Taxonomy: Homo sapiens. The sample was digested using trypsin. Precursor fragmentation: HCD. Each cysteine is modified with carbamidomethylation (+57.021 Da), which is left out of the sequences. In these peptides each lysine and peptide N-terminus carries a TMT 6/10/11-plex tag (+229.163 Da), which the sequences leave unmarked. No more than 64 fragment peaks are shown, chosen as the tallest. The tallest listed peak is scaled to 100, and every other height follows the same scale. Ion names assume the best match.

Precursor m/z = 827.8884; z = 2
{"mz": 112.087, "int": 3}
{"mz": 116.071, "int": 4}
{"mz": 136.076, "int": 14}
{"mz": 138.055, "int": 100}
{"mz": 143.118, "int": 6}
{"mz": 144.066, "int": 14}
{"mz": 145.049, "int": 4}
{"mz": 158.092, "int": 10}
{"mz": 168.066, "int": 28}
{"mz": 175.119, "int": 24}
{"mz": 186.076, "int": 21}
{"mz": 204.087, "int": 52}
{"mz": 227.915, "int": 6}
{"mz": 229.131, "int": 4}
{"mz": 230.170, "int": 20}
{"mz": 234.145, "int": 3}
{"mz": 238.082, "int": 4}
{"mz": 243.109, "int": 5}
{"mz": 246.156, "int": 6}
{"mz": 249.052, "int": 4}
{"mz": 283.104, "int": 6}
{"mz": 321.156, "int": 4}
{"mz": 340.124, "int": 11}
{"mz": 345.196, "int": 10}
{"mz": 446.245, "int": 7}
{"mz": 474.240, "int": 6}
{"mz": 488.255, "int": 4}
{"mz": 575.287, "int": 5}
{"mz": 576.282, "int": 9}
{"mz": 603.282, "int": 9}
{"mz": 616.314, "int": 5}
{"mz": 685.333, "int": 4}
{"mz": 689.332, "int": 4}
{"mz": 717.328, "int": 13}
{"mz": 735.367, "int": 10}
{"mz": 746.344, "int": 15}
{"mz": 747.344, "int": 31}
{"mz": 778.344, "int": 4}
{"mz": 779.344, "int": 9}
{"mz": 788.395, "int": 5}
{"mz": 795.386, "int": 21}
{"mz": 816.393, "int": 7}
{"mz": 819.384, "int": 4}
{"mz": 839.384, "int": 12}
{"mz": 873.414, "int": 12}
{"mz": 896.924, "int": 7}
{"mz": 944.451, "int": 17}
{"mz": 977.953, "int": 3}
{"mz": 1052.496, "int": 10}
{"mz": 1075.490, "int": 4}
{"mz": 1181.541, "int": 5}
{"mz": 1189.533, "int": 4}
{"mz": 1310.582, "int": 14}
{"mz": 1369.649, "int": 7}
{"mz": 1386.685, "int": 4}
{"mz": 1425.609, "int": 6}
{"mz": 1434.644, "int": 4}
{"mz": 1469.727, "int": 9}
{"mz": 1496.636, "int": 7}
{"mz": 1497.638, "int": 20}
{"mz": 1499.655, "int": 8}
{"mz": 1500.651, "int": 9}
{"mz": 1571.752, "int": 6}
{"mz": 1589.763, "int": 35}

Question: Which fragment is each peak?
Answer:
175.119: y1
839.384: y7
1052.496: y9
1181.541: y10
1310.582: y11
345.196: b1
474.240: b2
603.282: b3
717.328: b4
816.393: b5
873.414: b6
944.451: b7
1075.490: b8
1189.533: b9
158.092: y1-NH3
321.156: y2-NH3
446.245: a2
575.287: a3
689.332: a4
788.395: a5
819.384: parent-NH3 2+
112.087: R-NH3 immonium
136.076: Y immonium
230.170: intact tag

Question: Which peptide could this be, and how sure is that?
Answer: DEENVGAMNQYR, 99%

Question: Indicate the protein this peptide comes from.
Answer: Serine/threonine-protein kinase RIO2 (RIOK2, Q9BVS4), residues 467 to 478.

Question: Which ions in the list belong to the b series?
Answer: b1, b2, b3, b4, b5, b6, b7, b8 and b9.

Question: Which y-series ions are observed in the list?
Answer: y1, y7, y9, y10 and y11.